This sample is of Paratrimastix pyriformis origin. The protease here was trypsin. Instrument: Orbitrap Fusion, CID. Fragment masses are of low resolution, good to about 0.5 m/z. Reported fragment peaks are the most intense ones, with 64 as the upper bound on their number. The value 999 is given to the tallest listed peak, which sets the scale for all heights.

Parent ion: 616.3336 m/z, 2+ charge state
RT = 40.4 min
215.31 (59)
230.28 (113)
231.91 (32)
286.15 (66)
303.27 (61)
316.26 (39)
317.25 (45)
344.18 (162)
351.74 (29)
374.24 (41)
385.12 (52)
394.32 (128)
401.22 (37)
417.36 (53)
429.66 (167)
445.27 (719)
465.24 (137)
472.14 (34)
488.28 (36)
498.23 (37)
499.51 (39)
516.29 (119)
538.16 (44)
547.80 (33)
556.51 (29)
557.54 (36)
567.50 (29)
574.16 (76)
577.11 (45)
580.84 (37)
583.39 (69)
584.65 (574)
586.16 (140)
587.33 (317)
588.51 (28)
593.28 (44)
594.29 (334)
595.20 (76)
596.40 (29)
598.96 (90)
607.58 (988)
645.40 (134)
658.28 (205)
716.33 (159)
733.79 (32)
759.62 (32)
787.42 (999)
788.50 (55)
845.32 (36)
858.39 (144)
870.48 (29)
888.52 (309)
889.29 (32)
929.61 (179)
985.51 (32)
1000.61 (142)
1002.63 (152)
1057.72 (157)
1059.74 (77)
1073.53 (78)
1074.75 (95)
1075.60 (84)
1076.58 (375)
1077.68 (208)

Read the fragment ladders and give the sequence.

The precursor ion at m/z 616.3336 carries charge 2+, so its neutral mass is 1230.653 Da.

y series, C-terminal residue first, counted from water plus a proton (19.018):
y? 303.27: +284.25 = a gap that could be F + H, or H + M(+15.99), or Q + R
y? 374.24: +70.97 = A
y? 645.40: +271.16 = a gap that could be D + R
y? 716.33: +70.93 = A
y? 787.42: +71.09 = A
y? 888.52: +101.10 = T
End of the y ladder to MH+: 343.14 = N with the terminal +229.16

Stepping through the b ions from the N-terminus, beginning from a proton (1.007):
b1 344.18: +343.17 = N with the terminal +229.16
b3 516.29: +172.11 = a gap that could be A + T, or D + G
b4 587.33: +71.04 = A
b5 658.28: +70.95 = A
b7 858.39: +200.11 = a gap that could be A + E, or L/I + S, or T + V
b8 929.61: +71.22 = A
b9 1000.61: +71.00 = A
What remains between the final b ion and the whole peptide (MH+, less water)? 213.04 = a gap that could be G + R, or N + V

These singly charged ions give only part of the sequence: [+229.1629]-NTAAA{200.11}AA{213.04}.

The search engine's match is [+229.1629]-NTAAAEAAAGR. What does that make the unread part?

200.11 = EA (calculated 200.080)
213.04 = GR (calculated 213.123)
Its calculated mass is 1230.652 Da, and the precursor gives 1230.653.

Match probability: 99%
What each peak is:
| m/z | ion |
|---|---|
| 303.27 | y3 |
| 374.24 | y4 |
| 645.40 | y7 |
| 716.33 | y8 |
| 787.42 | y9 |
| 394.32 | y9^2 |
| 888.52 | y10 |
| 344.18 | b1 |
| 516.29 | b3 |
| 587.33 | b4 |
| 658.28 | b5 |
| 858.39 | b7 |
| 929.61 | b8 |
| 1000.61 | b9 |
| 286.15 | y3-NH3 |
| 870.48 | y10-H2O |
| 498.23 | b3-H2O |
| 316.26 | a1 |
| 417.36 | a2 |
| 488.28 | a3 |
| 445.27 | y5 or b2 |
| 607.58 | p-H2O^2 |
| 588.51 | b4 isotope |
| 788.50 | y9 isotope |